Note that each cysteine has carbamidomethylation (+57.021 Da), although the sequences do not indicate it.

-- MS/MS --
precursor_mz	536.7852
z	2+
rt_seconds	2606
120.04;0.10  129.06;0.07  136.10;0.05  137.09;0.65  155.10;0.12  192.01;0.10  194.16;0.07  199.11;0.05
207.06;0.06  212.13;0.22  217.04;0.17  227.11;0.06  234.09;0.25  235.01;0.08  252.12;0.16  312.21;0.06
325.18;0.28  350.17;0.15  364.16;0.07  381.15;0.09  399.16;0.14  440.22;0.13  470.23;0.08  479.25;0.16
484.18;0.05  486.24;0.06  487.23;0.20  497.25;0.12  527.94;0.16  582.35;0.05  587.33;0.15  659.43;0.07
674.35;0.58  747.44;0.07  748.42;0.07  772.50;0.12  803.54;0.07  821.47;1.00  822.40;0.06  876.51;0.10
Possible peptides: {"DK(+8.01)FSFDLGK(+8.01)": "99%"}
PTMs: a heavy SILAC label on K2 and a heavy SILAC label on K9; Calculated mass: 1071.5572 Da; Mass error: -1.2 ppm; Explained intensity: 73%; Backbone bonds with an ion: 8 of 8; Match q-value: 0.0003; Residues whose order the peaks leave open: none
Marked peaks:
| m/z | ion |
|---|---|
| 120.04 | Imm-F |
| 137.09 | y1-H2O |
| 155.10 | y1 |
| 194.16 | y2-H2O |
| 212.13 | y2 |
| 234.09 | b2-H2O |
| 252.12 | b2 |
| 325.18 | y3 |
| 381.15 | b3-H2O |
| 399.16 | b3 |
| 440.22 | y4 |
| 470.23 | y8-H2O++ |
| 479.25 | y8++ |
| 486.24 | b4 |
| 527.94 | p-H2O++ |
| 587.33 | y5 |
| 674.35 | y6 |
| 748.42 | b6 |
| 803.54 | y7-H2O |
| 821.47 | y7 |
| 822.40 | y7 M+1 |

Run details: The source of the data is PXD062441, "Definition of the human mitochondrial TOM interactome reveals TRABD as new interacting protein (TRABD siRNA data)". Species of origin: Homo sapiens. Enzymatic digestion was performed using trypsin. The measurements used Orbitrap Ascend as the mass spectrometer and HCD for fragmentation. Fragment masses are of low resolution, good to about 0.5 m/z.